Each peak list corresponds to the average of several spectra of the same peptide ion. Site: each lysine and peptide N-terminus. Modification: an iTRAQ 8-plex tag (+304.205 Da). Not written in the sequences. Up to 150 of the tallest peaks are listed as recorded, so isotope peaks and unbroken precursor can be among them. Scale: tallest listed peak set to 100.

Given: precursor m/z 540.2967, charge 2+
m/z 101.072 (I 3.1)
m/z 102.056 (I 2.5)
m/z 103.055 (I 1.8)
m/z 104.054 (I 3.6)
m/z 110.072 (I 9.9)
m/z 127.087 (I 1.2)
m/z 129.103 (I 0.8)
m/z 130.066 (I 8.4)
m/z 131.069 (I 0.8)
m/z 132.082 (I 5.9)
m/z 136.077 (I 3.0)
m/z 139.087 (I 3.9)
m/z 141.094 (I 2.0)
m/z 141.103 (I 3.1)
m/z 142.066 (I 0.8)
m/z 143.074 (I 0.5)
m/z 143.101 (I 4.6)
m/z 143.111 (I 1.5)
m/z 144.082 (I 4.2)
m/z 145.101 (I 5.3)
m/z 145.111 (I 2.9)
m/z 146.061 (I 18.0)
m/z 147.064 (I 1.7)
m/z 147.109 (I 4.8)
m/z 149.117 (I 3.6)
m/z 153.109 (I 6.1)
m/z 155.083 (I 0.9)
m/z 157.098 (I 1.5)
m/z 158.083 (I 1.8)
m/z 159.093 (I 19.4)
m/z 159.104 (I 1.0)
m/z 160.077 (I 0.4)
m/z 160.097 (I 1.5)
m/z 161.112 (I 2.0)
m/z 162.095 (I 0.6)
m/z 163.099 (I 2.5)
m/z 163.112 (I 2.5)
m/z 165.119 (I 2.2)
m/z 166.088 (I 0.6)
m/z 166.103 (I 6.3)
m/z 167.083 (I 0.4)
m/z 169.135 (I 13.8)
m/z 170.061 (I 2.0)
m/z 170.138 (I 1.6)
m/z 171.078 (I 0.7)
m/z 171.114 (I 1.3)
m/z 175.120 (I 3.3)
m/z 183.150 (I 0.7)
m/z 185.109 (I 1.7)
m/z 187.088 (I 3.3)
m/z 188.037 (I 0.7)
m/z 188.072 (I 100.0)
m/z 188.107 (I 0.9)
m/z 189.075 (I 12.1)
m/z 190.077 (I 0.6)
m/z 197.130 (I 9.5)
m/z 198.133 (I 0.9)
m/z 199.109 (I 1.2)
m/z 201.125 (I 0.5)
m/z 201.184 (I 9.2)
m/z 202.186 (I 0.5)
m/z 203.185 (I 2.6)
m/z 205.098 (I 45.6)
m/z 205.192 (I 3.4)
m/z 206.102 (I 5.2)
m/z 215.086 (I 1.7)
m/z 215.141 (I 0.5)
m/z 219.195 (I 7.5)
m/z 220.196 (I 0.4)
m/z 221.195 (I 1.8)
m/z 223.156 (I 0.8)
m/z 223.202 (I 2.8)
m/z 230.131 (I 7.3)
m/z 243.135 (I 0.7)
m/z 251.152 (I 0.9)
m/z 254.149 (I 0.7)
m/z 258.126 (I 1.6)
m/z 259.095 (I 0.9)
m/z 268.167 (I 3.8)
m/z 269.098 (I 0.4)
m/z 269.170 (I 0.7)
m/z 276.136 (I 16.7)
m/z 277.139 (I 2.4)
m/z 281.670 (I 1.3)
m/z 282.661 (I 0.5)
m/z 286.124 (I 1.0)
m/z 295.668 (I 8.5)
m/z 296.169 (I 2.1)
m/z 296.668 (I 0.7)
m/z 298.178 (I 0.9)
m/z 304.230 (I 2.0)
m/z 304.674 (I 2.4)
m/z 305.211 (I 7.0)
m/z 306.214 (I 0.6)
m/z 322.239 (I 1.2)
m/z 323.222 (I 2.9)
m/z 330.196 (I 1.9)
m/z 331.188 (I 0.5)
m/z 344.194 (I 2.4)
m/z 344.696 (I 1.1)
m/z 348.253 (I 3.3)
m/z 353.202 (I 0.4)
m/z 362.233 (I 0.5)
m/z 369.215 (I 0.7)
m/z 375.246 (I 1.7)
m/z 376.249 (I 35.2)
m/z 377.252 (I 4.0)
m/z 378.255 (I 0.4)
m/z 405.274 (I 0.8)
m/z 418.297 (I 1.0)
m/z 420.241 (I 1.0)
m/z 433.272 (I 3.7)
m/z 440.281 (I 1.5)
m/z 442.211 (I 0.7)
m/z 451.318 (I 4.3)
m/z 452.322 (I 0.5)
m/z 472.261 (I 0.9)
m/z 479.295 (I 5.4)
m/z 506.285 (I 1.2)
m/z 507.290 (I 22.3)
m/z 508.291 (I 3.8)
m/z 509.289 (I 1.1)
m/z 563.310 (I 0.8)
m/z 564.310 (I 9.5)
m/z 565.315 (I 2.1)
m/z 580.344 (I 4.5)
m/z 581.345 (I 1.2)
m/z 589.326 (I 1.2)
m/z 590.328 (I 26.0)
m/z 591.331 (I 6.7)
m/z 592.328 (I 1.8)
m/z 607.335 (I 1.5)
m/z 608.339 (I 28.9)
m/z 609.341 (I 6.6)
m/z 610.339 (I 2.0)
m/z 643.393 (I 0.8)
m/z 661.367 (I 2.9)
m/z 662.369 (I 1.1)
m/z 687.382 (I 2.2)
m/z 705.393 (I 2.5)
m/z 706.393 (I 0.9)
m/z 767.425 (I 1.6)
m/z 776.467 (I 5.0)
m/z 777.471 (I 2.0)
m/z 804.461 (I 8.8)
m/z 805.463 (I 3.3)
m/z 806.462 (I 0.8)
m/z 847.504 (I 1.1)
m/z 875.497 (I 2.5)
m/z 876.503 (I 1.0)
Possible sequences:
  AMTPVAW, probability 99%
Bonds covered: 6 of 6 | Order not fixed by the main ion series: none
Marked peaks: y1 +W = 205.098 | y2 +A = 276.136 | y4 +PV = 472.261 | b1 +A = 376.249 | b2 +M = 507.290 | b3 +T = 608.339 | b4 +P = 705.393 | b5 +V = 804.461 | b6 +A = 875.497 | y1-H2O = 187.088 | y2-H2O = 258.126 | b3-H2O = 590.328 | b4-H2O = 687.382 | a1 = 348.253 | a2 = 479.295 | a3 = 580.344 | a5 = 776.467 | a6 = 847.504 | PVA internal = 268.167 | TPV internal = 298.178 | TPVA internal = 369.215 | imm. M = 104.054 | imm. W = 159.093 | whole tag = 305.211 | imm. W isotope = 160.097 | y1 isotope = 206.102 | PVA internal isotope = 269.170 | y2 isotope = 277.139 | whole tag isotope = 306.214 | b1 isotope = 377.252 | b1 2nd isotope = 378.255 | b2 isotope = 508.291 | b2 2nd isotope = 509.289 | a3 isotope = 581.345 | b3-H2O isotope = 591.331 | b3-H2O 2nd isotope = 592.328 | b3 isotope = 609.341 | b3 2nd isotope = 610.339 | b4 isotope = 706.393 | a5 isotope = 777.471 | b5 isotope = 805.463 | b5 2nd isotope = 806.462 | b6 isotope = 876.503

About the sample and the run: The sample was prepared from Escherichia coli. Fragmented using HCD.